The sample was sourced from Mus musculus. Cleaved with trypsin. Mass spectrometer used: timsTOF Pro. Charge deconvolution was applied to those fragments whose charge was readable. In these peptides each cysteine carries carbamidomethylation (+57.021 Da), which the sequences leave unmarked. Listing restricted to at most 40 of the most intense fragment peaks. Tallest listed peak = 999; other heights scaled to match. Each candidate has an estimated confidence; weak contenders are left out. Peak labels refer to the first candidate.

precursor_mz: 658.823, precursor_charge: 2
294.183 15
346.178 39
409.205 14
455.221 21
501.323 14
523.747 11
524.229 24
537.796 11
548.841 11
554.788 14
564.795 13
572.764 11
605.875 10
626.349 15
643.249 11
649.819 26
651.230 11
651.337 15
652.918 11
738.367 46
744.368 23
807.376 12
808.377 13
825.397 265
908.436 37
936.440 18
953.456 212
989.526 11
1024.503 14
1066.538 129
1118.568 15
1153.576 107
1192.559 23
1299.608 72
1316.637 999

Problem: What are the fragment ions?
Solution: 294.183 (y2 +FK), 409.205 (y3 +D), 524.229 (y4 +D), 738.367 (y5 +K[hydroxyisobutyryl]), 825.397 (y6 +S), 953.456 (y7 +Q), 1066.538 (y8 +L), 1153.576 (y9 +S), 908.436 (b7), 807.376 (y6-H2O), 808.377 (y6-NH3), 936.440 (y7-NH3), 346.178 (b3-H2O), 649.819 (parent-H2O(2+)), 1316.637 (parent)

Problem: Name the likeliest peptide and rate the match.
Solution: YSLQSK[hydroxyisobutyryl]DDFK, 90%